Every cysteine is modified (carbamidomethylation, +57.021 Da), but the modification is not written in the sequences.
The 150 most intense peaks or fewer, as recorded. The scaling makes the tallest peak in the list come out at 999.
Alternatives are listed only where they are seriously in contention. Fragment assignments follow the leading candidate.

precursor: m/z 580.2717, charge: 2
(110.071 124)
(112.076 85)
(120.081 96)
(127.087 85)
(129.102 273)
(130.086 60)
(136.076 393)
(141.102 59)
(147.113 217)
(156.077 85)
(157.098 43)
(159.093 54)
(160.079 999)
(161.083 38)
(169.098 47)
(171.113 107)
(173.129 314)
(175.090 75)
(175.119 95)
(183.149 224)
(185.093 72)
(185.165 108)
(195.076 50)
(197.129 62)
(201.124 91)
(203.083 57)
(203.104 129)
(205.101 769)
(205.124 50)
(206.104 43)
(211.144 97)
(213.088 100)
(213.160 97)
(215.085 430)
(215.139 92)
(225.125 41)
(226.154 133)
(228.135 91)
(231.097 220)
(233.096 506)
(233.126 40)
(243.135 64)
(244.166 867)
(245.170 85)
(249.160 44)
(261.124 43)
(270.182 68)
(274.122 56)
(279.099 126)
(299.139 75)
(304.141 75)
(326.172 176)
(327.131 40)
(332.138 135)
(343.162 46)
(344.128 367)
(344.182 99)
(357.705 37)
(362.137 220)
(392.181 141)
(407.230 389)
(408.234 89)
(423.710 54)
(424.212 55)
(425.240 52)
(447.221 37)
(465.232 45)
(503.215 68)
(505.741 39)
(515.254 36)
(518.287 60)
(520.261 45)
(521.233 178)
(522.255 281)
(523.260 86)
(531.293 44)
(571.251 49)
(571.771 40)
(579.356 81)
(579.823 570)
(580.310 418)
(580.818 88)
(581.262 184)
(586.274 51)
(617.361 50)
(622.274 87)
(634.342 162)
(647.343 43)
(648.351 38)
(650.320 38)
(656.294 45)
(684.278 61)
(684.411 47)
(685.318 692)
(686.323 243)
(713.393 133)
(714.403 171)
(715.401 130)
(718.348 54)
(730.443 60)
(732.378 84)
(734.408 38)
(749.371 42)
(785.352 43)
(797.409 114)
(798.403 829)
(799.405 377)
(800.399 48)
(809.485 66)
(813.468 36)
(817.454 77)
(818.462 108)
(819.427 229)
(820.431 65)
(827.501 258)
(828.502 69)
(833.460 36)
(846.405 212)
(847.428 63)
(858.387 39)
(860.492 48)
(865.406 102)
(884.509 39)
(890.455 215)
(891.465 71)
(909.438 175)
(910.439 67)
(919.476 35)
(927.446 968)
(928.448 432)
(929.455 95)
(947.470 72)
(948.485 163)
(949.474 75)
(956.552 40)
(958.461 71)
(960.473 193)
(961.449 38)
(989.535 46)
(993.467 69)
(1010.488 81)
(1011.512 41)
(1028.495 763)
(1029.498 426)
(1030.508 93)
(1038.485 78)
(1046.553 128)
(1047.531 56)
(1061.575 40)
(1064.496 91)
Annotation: 129.10 -> y1-18, 130.09 -> y1-17, 136.08 -> immonium Y, 147.11 -> y1, 203.10 -> internal TE-28, 205.10 -> a2, 206.10 -> a2 13C, 213.09 -> internal TE-18, 215.09 -> b2-18, 215.14 -> internal EL-28, 225.13 -> internal EL-18, 226.15 -> y2-18, 231.10 -> internal TE, 233.10 -> b2, 243.14 -> internal EL, 244.17 -> y2, 245.17 -> y2 13C, 261.12 -> internal YP, 279.10 -> internal YD, 326.17 -> internal TEL-18, 343.16 -> y5^2, 344.13 -> b3-18, 344.18 -> internal TEL, 362.14 -> b3, 392.18 -> internal LYD, 407.23 -> y3, 408.23 -> y3 13C, 505.74 -> y8-18^2, 522.26 -> y4, 523.26 -> y4 13C, 685.32 -> y5, 686.32 -> y5 13C, 798.40 -> y6, 799.41 -> y6 13C, 909.44 -> y7-18, 910.44 -> y7-18 13C, 927.45 -> y7, 928.45 -> y7 13C, 929.46 -> y7 13C2, 1010.49 -> y8-18, 1028.50 -> y8, 1029.50 -> y8 13C, 1030.51 -> y8 13C2
First choice: MTELYDYPK [high]
Modifications: none
Formula: C53H78N10O17S
Error: +1.8 ppm
Backbone bonds with an ion: 8 of 8
Measured neutral mass: 1158.529 Da
Residues whose order the peaks leave open: none

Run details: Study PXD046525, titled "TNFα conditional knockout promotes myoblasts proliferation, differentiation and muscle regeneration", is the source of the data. organism=Mus musculus. The sample: material: primary myoblasts; genotype: floxed control (Tnf flox); time: 2 days differentiation; extract: cytoplasmic protein fraction. Peptides were produced with trypsin as the protease. Instrument = Orbitrap Exploris 480; fragmentation = HCD.